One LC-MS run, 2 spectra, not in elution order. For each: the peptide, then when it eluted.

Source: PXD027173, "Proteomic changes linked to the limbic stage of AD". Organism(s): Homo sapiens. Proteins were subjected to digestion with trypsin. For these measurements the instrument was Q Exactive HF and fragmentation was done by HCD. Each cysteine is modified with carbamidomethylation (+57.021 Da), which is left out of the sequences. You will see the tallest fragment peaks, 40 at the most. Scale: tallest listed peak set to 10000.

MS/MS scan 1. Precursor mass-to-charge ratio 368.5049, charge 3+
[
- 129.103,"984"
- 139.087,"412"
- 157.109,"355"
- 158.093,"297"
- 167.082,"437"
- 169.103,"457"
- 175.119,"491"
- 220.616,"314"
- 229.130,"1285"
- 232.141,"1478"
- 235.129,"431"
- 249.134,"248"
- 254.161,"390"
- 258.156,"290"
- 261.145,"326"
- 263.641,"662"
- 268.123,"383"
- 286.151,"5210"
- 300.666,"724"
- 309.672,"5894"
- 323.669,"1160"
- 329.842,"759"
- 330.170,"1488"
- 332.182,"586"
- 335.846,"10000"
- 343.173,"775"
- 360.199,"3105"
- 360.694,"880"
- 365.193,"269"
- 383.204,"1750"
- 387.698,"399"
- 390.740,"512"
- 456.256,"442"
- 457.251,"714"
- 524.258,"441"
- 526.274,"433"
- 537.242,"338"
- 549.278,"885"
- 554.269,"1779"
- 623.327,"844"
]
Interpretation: REPPS(ph)PQGR [99%]
What each peak is: 157.109 [y1-H2O], 158.093 [y1-NH3], 175.119 [y1], 220.616 [y4-NH3^2+], 229.130 [y4^2+], 232.141 [y2], 258.156 [a2], 263.641 [y5-H3PO4^2+], 286.151 [b2], 323.669 [b6-H3PO4^2+], 335.846 [prec-H3PO4^3+], 343.173 [y3-NH3], 360.199 [y3], 360.694 [y7-H3PO4^2+], 365.193 [b3-H2O], 383.204 [b3], 387.698 [b7-H3PO4^2+], 457.251 [y4], 526.274 [y5-H3PO4], 549.278 [b5-H3PO4], 623.327 [y6-H3PO4]
Retention time: 16.8 min

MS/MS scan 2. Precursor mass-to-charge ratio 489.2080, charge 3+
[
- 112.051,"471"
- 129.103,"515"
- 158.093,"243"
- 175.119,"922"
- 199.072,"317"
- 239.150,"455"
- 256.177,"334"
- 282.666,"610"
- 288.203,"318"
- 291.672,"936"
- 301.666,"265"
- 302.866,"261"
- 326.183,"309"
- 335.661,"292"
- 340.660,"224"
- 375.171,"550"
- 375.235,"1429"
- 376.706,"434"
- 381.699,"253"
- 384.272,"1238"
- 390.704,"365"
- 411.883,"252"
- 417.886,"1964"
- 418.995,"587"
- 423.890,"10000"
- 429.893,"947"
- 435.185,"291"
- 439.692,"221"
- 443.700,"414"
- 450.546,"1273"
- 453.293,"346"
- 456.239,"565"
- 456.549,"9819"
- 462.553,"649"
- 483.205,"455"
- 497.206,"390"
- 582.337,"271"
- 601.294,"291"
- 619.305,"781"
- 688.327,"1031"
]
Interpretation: VRKS(ph)ES(ph)EDSIR [99%]
What each peak is: 158.093 [y1-NH3], 175.119 [y1], 239.150 [b2-NH3], 256.177 [b2], 288.203 [y2], 291.672 [b5-H3PO4^2+], 340.660 [b5^2+], 375.171 [b6-H3PO4^2+], 375.235 [y3], 384.272 [b3], 439.692 [b7-H3PO4^2+], 453.293 [b4-H3PO4], 456.549 [prec-H3PO4^3+], 483.205 [prec-H2O^3+], 497.206 [b8-H3PO4^2+], 582.337 [b5-H3PO4], 601.294 [y5-H2O], 619.305 [y5], 688.327 [y6-H3PO4]
Retention time: 18.4 min